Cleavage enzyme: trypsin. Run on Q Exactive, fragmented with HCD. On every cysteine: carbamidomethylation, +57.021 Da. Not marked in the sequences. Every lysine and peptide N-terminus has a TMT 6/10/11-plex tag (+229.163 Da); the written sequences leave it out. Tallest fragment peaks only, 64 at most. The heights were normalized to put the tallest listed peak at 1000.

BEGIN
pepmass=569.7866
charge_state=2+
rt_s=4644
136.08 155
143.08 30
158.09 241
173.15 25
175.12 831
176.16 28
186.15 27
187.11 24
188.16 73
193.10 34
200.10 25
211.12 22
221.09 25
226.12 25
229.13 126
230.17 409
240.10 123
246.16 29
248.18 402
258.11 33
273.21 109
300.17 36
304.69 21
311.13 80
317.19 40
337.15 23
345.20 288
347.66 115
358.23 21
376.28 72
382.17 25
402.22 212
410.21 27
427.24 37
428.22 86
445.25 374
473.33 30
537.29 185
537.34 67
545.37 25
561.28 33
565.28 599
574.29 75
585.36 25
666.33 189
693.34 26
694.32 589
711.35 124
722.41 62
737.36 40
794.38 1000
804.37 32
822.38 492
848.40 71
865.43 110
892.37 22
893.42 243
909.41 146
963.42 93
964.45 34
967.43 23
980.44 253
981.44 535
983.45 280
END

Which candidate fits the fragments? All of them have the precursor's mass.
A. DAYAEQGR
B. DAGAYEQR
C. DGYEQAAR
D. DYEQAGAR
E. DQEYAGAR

It's C: DGYEQAAR.

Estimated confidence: very high
Interpreted peaks:
| m/z | ion |
|---|---|
| 794.38 | y7 |
| 175.12 | y1 |
| 565.28 | b3 |
| 694.32 | b4 |
| 822.38 | b5 |
| 230.17 | tag ion |
| 445.25 | y4 |
| 345.20 | b1 |
| 893.42 | b6 |
| 158.09 | y1-17 |
| 402.22 | b2 |
| 666.33 | a4 |
| 537.29 | a3 |
| 136.08 | imm Y |
| 229.13 | y2-17 |
| 240.10 | int(EQ-18) |
| 865.43 | a6 |
| 428.22 | y4-17 |
| 574.29 | y5 |
| 317.19 | y3 |
| 737.36 | y6 |
| 427.24 | y4-18 |
| 300.17 | y3-17 |
| 193.10 | int(GY-28) |
| 964.45 | b7 |
| 561.28 | p-17(2+) |
| 258.11 | int(EQ) |
| 804.37 | b5-18 |
| 143.08 | int(AA) |
| 246.16 | y2 |
| 200.10 | int(QA) |
| 221.09 | int(GY) |